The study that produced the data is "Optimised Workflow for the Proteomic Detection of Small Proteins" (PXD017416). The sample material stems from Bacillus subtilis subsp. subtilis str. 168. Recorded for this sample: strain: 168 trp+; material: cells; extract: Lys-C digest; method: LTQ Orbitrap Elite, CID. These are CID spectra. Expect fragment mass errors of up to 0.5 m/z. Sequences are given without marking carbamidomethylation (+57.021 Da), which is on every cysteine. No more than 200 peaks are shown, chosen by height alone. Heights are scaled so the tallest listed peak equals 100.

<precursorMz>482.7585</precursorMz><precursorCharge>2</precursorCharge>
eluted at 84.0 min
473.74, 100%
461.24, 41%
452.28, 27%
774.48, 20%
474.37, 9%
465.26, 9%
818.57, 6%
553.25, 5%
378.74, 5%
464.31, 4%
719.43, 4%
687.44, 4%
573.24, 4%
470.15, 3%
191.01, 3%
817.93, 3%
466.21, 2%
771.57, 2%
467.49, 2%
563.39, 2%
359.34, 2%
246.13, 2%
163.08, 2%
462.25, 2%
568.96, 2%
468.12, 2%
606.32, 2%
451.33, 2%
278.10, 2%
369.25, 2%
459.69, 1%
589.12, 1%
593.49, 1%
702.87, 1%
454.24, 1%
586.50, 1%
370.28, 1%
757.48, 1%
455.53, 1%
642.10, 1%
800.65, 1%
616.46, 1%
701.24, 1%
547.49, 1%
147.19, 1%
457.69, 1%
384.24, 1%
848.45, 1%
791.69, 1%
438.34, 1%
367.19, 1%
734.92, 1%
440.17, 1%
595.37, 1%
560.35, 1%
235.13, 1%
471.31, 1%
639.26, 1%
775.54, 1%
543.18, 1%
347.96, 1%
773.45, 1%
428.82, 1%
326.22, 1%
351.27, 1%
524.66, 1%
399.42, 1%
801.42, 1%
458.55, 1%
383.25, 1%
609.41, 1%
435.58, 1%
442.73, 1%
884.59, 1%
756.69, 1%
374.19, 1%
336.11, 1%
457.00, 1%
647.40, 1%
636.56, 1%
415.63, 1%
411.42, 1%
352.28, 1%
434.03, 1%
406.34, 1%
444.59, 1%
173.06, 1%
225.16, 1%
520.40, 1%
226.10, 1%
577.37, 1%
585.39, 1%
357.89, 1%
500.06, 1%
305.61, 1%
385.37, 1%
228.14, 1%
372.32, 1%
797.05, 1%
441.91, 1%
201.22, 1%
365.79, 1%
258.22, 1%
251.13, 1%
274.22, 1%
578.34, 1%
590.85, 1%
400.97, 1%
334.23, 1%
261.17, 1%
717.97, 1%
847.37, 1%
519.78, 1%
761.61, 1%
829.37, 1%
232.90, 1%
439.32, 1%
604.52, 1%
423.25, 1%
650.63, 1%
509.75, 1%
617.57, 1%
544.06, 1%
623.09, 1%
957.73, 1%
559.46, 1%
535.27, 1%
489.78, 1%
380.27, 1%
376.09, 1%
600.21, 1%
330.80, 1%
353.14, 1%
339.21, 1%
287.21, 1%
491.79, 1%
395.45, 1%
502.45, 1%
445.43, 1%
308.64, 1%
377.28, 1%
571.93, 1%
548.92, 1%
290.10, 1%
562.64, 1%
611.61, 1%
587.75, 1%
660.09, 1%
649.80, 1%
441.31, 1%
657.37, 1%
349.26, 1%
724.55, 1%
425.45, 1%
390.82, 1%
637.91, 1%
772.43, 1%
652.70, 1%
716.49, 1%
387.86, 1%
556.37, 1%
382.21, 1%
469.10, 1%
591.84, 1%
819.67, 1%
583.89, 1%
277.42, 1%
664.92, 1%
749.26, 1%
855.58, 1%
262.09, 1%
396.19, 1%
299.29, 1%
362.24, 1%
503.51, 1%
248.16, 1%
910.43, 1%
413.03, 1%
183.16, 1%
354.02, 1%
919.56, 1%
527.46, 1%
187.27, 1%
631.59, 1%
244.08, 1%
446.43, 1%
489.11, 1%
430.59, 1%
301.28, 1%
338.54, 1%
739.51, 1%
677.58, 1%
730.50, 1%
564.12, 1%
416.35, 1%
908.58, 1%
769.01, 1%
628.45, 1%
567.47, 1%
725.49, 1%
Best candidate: (carb)-FSNDVIVK 85% or none of these 15%
Calculated mass: 963.5025 Da; Bond coverage: 6 of 7; Protein match: Uncharacterized protein YxkC (yxkC, P94356); Location: 171-178; Neutral mass: 963.502 Da
Peak labels:
191.01,b1
246.13,y2
359.34,y3
378.74,y7-H2O(2+)
473.74,parent-H2O(2+)
573.24,y5
687.44,y6
719.43,b6
774.48,y7
775.54,y7+i
818.57,b7
819.67,b7+i